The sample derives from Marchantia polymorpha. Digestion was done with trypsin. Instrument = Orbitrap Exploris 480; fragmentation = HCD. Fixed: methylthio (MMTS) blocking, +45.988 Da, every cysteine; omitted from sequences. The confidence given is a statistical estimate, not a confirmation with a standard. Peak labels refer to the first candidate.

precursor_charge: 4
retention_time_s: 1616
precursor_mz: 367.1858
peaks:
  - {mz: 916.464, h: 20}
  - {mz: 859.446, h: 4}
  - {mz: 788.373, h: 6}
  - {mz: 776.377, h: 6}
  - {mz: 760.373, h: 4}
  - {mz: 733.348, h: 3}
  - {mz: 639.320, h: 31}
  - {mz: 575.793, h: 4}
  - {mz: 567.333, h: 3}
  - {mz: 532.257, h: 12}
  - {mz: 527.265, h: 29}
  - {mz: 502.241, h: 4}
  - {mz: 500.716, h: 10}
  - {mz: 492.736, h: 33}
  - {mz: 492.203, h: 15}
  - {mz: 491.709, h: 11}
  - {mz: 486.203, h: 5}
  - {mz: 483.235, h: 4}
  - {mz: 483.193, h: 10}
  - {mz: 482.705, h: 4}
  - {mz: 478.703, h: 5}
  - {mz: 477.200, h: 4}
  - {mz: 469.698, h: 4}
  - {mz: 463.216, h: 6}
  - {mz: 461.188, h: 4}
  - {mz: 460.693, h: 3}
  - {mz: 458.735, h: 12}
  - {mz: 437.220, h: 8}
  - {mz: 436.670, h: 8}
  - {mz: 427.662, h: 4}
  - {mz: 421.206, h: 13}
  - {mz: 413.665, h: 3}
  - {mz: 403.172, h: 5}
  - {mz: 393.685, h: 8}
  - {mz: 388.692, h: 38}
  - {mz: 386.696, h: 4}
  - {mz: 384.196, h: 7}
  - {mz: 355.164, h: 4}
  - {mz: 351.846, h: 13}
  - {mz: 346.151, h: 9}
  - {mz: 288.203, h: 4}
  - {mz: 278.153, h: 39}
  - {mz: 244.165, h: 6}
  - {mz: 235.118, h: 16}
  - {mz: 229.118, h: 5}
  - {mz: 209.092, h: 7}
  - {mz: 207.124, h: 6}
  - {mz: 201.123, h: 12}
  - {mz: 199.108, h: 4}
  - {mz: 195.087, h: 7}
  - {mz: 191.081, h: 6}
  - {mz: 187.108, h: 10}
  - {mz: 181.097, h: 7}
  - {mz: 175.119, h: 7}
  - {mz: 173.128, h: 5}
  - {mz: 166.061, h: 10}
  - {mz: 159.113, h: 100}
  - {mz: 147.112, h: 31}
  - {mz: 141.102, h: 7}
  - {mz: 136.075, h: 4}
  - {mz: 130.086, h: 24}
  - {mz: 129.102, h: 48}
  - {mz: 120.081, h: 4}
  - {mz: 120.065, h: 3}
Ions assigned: y1 (147.112), y2 (278.153), y6 (760.373), y7 (859.446), y8 (916.464), y8^2+ (458.735), y9^2+ (527.265), y9^3+ (351.846), y10^2+ (575.793), y10^3+ (384.196), b2 (187.108), y1-H2O (129.102), y1-NH3 (130.086), a2 (159.113), int(HG) (195.087), int(VE-CO) (201.123), int(PH-CO) (207.124), int(VE) (229.118), int(PH) (235.118)
Peptide: SVEPHGVNRPDMK, probability 99%
Chemical formula: C61H100N20O20S | Precursor mass error: -0.2 ppm | Intensity explained: 52% | Bonds covered: 8 of 12 | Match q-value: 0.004 | Peptide ends: one end was not made by the enzyme | Order taken from the database: S1-V2, N8-D11